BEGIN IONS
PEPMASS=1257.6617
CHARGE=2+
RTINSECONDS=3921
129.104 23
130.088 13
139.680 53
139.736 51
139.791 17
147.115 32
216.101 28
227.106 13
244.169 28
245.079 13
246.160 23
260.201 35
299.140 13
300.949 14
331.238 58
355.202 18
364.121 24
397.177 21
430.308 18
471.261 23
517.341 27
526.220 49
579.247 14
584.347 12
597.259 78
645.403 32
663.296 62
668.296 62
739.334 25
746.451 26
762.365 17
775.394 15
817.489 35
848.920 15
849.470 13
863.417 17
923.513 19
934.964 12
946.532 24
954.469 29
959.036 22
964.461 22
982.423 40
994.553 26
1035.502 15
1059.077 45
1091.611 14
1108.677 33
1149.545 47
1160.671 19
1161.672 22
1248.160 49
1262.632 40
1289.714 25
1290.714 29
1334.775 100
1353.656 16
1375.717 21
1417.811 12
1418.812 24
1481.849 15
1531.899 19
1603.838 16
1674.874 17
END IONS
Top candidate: ALTNALQQADLLINATTVGMNDAR
Certainty: high
Modified residues: none
Elemental formula: C105H180N32O37S
Theoretical neutral mass: 2513.2908 Da
Error: +7.2 ppm
Matched intensity: 19%
Bonds covered: 13 of 23
Measured neutral mass: 2513.309 Da
Residues whose order the peaks leave open: A1-A5, D10-L11, G19-D22, A23-R24
Matched peaks: y2 246.160, b5 471.261, b6 584.347, y6 663.296, y7 762.365, y8 863.417, y9 964.461, y10 1035.502, y11 1149.545, y12 1262.632, y13 1375.717, y15 1603.838, y16 1674.874

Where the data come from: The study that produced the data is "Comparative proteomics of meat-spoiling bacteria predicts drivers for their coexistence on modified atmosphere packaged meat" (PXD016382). Sample conditions: material: bacterial cells; medium: meat simulation medium; time: exponential growth phase. The proteins had been digested by trypsin. Fragmentation: HCD; instrument: Q Exactive HF-X.